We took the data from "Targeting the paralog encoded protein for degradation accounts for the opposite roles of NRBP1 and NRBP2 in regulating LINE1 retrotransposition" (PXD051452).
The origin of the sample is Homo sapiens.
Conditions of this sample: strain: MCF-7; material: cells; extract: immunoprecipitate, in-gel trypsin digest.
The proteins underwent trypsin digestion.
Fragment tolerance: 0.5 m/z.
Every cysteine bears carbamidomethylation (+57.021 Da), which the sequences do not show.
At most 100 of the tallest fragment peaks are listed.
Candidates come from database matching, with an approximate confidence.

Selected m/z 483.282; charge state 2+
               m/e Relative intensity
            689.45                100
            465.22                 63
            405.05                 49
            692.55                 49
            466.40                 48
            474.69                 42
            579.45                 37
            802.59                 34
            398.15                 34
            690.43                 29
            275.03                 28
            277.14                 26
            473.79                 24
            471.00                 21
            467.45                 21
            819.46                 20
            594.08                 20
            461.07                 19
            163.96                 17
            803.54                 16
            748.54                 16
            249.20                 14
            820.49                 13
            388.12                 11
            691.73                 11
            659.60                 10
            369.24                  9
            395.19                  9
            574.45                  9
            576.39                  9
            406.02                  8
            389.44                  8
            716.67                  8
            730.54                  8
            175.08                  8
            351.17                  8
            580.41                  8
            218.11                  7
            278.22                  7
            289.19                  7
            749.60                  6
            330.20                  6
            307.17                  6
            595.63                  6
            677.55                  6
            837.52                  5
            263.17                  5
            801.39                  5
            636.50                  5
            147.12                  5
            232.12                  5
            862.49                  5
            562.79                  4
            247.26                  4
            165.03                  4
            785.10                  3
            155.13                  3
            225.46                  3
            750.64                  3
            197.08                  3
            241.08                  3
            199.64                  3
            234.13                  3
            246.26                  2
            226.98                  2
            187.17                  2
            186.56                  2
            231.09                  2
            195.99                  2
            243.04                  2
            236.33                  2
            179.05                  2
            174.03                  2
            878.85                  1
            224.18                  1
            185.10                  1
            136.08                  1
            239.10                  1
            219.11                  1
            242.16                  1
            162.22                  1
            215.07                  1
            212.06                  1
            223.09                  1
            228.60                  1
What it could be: {"[+26.0157]-HIWITAAK": "85%"}
Calculated monoisotopic mass: 964.5494 Da
Source protein: Pre-mRNA-processing factor 6 (PRPF6, O94906)
Position in protein: 465-472
Organism: Homo sapiens
Observed mass: 964.549 Da
Residues the ladder does not order: W3-I4
Fragment annotation: 147.12 (y1+); 163.96 (b1+); 218.11 (y2+); 249.20 (a2+); 277.14 (b2+); 289.19 (y3+); 474.69 (precursor-H2O++); 576.39 (b4+); 677.55 (b5+); 689.45 (y6+); 690.43 (y6+ iso1); 730.54 (b6-H2O+); 748.54 (b6+); 749.60 (b6+ iso1); 801.39 (b7-H2O+); 802.59 (y7+); 803.54 (y7+ iso1); 819.46 (b7+); 820.49 (b7+ iso1)